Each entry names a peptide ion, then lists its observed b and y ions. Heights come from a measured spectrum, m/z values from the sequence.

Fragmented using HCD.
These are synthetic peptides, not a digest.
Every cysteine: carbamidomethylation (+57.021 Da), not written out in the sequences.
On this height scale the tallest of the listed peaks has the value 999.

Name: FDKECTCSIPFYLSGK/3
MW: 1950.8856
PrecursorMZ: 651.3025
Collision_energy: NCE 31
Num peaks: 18
147.113 108 y1
204.134 35 y2
263.103 51 b2
291.166 115 y3
404.250 95 y4
406.221 436 y7 2+
471.178 14 b7 2+
514.694 16 b8 2+
520.240 47 b4
567.314 166 y5
680.271 17 b5
714.382 132 y6
781.319 51 b6
811.435 999 y7
845.402 38 y14 2+
924.519 21 y8
1011.551 37 y9
1028.381 122 b8

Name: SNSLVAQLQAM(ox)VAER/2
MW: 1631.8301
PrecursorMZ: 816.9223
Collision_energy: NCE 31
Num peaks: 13
175.119 281 y1
202.082 180 b2
289.114 664 b3
375.199 178 y3
402.198 212 b4
474.267 200 y4
501.267 211 b5
692.340 280 y6
820.398 482 y7
933.482 458 y8
1061.541 324 y9
1132.578 999 y10
1231.646 413 y11

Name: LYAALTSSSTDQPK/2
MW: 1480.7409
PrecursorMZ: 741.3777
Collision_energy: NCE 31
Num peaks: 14
147.113 150 y1
244.166 236 y2
277.155 574 b2
348.192 580 b3
372.224 61 y3
419.229 330 b4
532.313 47 b5
675.331 150 y6
762.363 249 y7
849.395 507 y8
950.443 999 y9
1063.527 453 y10
1134.564 269 y11
1205.601 428 y12

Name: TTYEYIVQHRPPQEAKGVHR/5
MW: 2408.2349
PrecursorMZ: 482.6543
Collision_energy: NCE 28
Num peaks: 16
175.119 45 y1
203.103 237 b2
334.204 93 y6 2+
425.574 58 y11 3+
468.268 99 y4
471.260 262 y12 3+
513.947 138 y13 3+
546.969 493 y14 3+
559.807 101 y10 2+
584.664 264 y15 3+
639.018 999 y16 3+
682.033 387 y17 3+
706.387 174 y12 2+
736.387 75 y18 3+
770.416 57 y13 2+
819.950 125 y14 2+

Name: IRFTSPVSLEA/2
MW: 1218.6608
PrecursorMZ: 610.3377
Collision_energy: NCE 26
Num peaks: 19
219.098 318 y2
270.192 33 b2
332.182 117 y3
351.700 139 b6 2+
401.235 74 b7 2+
417.261 14 b3
419.214 90 y4
444.751 456 b8 2+
501.293 201 b9 2+
518.309 79 b4
565.814 246 b10 2+
605.341 344 b5
615.335 110 y6
702.367 22 y7
801.462 951 b7
888.494 967 b8
1001.578 999 b9
1106.584 7 y10
1130.620 33 b10

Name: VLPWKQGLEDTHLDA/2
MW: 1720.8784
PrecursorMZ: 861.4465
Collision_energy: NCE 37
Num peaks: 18
205.082 139 y2
213.160 655 b2
310.213 160 b3
318.166 109 y3
455.225 999 y4
556.273 646 y5
613.804 188 y11 2+
706.844 128 y12 2+
752.445 57 b6
755.370 395 y13 2+
800.342 285 y7
913.426 152 y8
970.448 783 y9
1098.506 233 y10
1226.601 707 y11
1267.668 48 b11
1412.680 164 y12
1509.733 216 y13

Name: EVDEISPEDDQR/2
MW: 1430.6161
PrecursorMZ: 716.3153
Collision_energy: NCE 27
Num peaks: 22
175.119 16 y1
229.118 83 b2
303.178 145 y2
344.145 79 b3
380.167 40 y6 2+
418.204 40 y3
423.683 23 y7 2+
473.188 281 b4
480.225 6 y8 2+
533.231 35 y4
544.746 2 y9 2+
586.272 78 b5
602.260 6 y10 2+
651.794 2 y11 2+
662.274 22 y5
673.304 41 b6
759.327 625 y6
770.357 1 b7
846.359 999 y7
959.443 196 y8
1088.485 56 y9
1203.512 160 y10

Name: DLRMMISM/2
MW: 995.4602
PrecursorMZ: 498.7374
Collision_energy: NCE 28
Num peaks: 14
150.058 826 y1
229.118 14 b2
237.090 999 y2
258.634 5 b4 2+
324.154 22 b5 2+
350.174 29 y3
380.696 6 b6 2+
385.219 69 b3
424.212 74 b7 2+
516.260 78 b4
647.300 679 b5
760.384 914 b6
768.357 65 y6
847.416 421 b7

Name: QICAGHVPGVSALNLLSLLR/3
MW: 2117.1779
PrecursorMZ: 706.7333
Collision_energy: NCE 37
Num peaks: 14
175.119 386 y1
242.150 332 b2
288.203 141 y2
401.287 194 y3
488.319 555 y4
601.403 713 y5
667.298 402 b6
714.487 306 y6
766.366 421 b7
828.530 999 y7
941.614 289 y8
1012.651 213 y9
1099.683 266 y10
1352.826 513 y13